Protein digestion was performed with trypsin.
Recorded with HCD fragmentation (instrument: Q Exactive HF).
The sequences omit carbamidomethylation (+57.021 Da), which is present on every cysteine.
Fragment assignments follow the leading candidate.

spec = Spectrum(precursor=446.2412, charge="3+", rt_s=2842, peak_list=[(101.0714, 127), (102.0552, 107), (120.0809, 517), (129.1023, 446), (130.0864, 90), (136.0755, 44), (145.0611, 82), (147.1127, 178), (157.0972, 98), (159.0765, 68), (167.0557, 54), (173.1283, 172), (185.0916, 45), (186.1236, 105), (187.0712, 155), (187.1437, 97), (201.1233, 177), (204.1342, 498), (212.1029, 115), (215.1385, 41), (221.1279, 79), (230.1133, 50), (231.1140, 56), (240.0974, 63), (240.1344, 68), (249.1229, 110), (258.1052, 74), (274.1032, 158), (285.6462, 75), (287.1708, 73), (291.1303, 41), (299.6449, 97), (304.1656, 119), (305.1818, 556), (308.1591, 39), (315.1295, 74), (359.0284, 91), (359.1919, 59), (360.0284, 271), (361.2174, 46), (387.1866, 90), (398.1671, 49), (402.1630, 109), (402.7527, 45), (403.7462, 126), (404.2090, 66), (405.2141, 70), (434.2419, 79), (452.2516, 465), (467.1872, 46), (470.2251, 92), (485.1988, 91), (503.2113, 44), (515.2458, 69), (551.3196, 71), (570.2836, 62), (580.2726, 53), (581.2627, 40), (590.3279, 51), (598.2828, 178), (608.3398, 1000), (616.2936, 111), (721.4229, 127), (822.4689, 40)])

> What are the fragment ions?
imm(Q) 101.0714; imm(E) 102.0552; imm(F) 120.0809; y1-H2O 129.1023; y1-NH3 130.0864; SG internal 145.0611; y1 147.1127; GV internal 157.0972; TG internal 159.0765; a2 173.1283; y2-H2O 186.1236; GE internal 187.0712; TI-CO internal 187.1437; b2 201.1233; y2 204.1342; QT-H2O internal 212.1029; TI internal 215.1385; FT-CO internal 221.1279; QT internal 230.1133; FT-H2O internal 231.1140; b3-H2O 240.1344; FT internal 249.1229; SGE internal 274.1032; y3-H2O 287.1708; GVF internal 304.1656; y3 305.1818; GEQ internal 315.1295; a4 359.1919; y7++ 361.2174; b4 387.1866; SGEQ internal 402.1630; GVFT internal 405.2141; y4-H2O 434.2419; y4 452.2516; b5 515.2458; y5 551.3196; y6-H2O 590.3279; b6-H2O 598.2828; y6 608.3398; b6 616.2936; y7 721.4229; y8 822.4689

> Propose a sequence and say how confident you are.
{"LSGEQTIGVFTGK": 0.99}